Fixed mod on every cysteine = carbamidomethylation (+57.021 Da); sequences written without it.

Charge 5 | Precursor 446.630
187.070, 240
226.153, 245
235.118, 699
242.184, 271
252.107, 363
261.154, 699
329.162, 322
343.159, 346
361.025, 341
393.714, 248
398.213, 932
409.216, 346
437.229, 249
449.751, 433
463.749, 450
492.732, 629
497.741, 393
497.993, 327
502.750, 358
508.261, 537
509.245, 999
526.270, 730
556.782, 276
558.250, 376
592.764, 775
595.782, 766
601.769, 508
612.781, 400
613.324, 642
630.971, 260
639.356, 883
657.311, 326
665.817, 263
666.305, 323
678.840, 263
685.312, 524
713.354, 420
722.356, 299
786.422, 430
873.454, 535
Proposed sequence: IKPHQGQHIGEMSFLQHNK (secure)
PTMs: none
Molecular formula: C98H153N31O27S
Theoretical neutral mass: 2228.1273 Da
Bond coverage: 11 of 18
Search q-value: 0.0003
From protein: Vascular endothelial growth factor A, long form (VEGFA, P15692)
Species: Homo sapiens
Neutral mass: 2228.114 Da
Order not fixed by the main ion series: I1-K2, H4-H8, G10-E11, N18-K19
What each peak is: 187.070 = GE internal, 226.153 = KP internal, 235.118 = PH internal, 242.184 = b2, 252.107 = HN internal, 261.154 = y2, 393.714 = y6^2+, 398.213 = y3, 409.216 = b11^3+, 437.229 = y7^2+, 463.749 = b8^2+, 502.750 = y8^2+, 508.261 = y4-H2O, 509.245 = y4-NH3, 526.270 = y4, 595.782 = y10^2+, 613.324 = b11^2+, 630.971 = y16^3+, 639.356 = y5, 678.840 = b12^2+, 685.312 = PHQGQH internal, 713.354 = b13-H2O^2+, 722.356 = b13^2+, 786.422 = y6, 873.454 = y7

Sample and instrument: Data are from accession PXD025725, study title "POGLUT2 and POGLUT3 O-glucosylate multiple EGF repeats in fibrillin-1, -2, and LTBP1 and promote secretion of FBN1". The sample was prepared from Homo sapiens. Conditions of this sample: strain: HEK293T; material: recombinant protein purified from conditioned medium; genotype: wild type; protein: LTBP1. Digest: trypsin. The measurements used Q Exactive as the mass spectrometer and HCD for fragmentation.